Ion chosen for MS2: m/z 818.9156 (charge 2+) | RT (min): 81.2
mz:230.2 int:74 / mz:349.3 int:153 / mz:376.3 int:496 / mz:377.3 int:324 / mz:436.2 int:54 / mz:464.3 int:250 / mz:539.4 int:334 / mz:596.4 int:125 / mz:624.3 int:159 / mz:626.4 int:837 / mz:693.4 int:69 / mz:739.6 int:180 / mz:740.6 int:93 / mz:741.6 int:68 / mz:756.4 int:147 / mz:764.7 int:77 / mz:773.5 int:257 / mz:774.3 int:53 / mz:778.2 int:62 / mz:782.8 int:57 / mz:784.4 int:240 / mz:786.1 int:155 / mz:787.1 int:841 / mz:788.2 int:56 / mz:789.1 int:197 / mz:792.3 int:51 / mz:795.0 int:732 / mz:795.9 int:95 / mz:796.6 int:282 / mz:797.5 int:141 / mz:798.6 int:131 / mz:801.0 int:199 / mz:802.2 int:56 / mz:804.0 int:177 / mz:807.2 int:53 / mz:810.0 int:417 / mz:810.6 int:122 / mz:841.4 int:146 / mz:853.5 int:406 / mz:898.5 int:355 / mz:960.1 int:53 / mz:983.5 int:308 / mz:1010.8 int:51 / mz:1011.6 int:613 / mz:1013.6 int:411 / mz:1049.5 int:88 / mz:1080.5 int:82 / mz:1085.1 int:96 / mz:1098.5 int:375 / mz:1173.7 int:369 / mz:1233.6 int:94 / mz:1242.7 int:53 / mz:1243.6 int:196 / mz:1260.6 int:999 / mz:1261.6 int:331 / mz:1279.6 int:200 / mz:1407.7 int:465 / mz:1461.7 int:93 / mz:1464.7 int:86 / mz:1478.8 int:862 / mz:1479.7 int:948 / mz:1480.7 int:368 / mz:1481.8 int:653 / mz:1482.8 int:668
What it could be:
- [TMT6plex]-FSC[Carbamidomethyl]C[Carbamidomethyl]GGISYK[TMT6plex] (confidence 0.99)
Modified residues: a TMT 6/10/11-plex tag on the N-terminus, carbamidomethylation on C3, carbamidomethylation on C4 and a TMT 6/10/11-plex tag on K10; Monoisotopic mass: 1635.8155 Da; Precursor error: +0.7 ppm; Share of listed intensity explained: 47%; Bonds covered: 9 of 9; Species: Homo sapiens
Ions assigned: 349.3 [a1+], 376.3 [y1+], 436.2 [a2+], 464.3 [b2+], 539.4 [y2+], 596.4 [a3+], 624.3 [b3+], 626.4 [y3+], 739.6 [y4+], 740.6 [y4+ iso1], 756.4 [a4+], 784.4 [b4+], 796.6 [y5+], 797.5 [y5+ iso1], 810.0 [precursor-H2O++], 841.4 [b5+], 853.5 [y6+], 898.5 [b6+], 1011.6 [b7+], 1013.6 [y7+], 1080.5 [b8-H2O+], 1098.5 [b8+], 1173.7 [y8+], 1233.6 [a9+], 1242.7 [y9-H2O+], 1243.6 [b9-H2O+ or y9-NH3+], 1260.6 [y9+]

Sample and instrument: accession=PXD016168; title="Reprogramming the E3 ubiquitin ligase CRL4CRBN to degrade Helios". Taxonomy: Homo sapiens. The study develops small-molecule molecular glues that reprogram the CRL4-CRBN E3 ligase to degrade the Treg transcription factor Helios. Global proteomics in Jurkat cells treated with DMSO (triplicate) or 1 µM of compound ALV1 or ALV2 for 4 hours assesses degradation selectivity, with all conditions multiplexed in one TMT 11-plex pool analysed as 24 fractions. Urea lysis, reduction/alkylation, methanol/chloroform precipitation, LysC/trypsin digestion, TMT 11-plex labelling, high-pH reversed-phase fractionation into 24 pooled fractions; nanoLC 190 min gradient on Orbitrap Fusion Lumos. Experimental condition: run type: fraction series; strain: Jurkat; material: cells; health: T-cell acute lymphoblastic leukemia cell line; time: 4 hours; tmt channels: vehicle (DMSO) x3, ALV1 1 µM, ALV2 1 µM; fraction: 22. Protein cleavage by trypsin. Which instrument and fragmentation? Orbitrap Fusion Lumos and CID. Fragment m/z values are accurate only to about 0.5.